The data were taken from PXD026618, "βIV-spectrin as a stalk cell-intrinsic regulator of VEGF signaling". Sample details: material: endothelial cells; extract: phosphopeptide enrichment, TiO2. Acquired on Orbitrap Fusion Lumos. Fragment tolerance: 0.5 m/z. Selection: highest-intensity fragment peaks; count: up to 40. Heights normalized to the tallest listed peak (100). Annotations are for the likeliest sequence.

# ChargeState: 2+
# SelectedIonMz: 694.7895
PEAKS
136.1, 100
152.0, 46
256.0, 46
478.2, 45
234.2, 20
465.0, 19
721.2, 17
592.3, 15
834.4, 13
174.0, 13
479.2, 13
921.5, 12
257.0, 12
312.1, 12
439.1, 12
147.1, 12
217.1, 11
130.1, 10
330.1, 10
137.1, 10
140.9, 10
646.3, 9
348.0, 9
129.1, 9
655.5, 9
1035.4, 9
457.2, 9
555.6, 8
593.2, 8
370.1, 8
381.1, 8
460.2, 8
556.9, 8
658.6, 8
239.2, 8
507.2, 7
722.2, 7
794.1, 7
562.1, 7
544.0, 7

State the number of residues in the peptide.
12 residues in total.

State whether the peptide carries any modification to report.
Yes - phosphorylation on S1.

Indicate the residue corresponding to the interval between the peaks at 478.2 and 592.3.
With a residue mass of 114.0, asparagine (N) matches the gap of 114.1.

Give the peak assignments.
147.1 y1 +K, 234.2 y2 +S, 381.1 y3 +F, 478.2 y4 +P, 592.3 y5 +N, 721.2 y6 +E, 834.4 y7 +L, 921.5 y8 +S, 1035.4 y9 +N, 239.2 b2 +S[Phospho]A, 129.1 y1-H2O, 130.1 y1-NH3, 217.1 y2-NH3, 460.2 y4-H2O, 140.9 b2-H3PO4, 256.0 b3-H3PO4, 370.1 b4-H3PO4, 457.2 b5-H3PO4, 646.3 prec-H3PO4 2+, 479.2 y4 13C, 722.2 y6 13C

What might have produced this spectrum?
S[Phospho]ADNSLENPFSK
Confidence in the match: 0.99

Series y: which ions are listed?
y1, y2, y3, y4, y5, y6, y7, y8 and y9.